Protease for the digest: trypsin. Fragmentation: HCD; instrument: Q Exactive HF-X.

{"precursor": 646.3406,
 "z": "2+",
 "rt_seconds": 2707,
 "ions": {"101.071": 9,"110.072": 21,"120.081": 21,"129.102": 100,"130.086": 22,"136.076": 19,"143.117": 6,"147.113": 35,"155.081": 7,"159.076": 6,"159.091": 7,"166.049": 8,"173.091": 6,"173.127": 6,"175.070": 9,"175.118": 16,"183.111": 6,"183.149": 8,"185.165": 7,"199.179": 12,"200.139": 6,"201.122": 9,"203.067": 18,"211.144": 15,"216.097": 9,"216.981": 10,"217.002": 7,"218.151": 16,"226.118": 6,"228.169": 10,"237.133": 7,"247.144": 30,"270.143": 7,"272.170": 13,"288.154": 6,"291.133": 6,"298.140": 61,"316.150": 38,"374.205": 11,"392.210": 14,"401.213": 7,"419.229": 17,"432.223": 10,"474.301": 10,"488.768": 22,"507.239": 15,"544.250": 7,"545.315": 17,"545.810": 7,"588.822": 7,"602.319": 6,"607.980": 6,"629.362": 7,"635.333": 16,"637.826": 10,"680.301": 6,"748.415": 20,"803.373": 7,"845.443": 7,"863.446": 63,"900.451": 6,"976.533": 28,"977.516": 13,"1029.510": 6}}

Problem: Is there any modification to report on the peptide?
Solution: Negative.

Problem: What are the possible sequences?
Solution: DSLIDLKDSSAK, 99%

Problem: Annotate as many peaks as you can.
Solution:
y1-H2O 129.10
y1-NH3 130.09
y1 147.11
internal SA 159.08
a2 175.07
y2-H2O 200.14
y2-NH3 201.12
b2 203.07
y2 218.15
a3 288.15
b3-H2O 298.14
b3 316.15
y4-H2O 374.21
y4 392.21
y8++ 432.22
y9++ 488.77
y5 507.24
y10++ 545.32
y11++ 588.82
y6 635.33
parent-NH3++ 637.83
y7 748.42
y8-H2O 845.44
y8 863.45
b8 900.45
y9 976.53

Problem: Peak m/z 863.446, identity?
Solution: m/z 863.446 is identified as y8, representing the last 8 residues (DLKDSSAK), charge 1+.

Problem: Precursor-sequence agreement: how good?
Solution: The theoretical value, m/z 646.3406, yields a relative error of 0.0 ppm.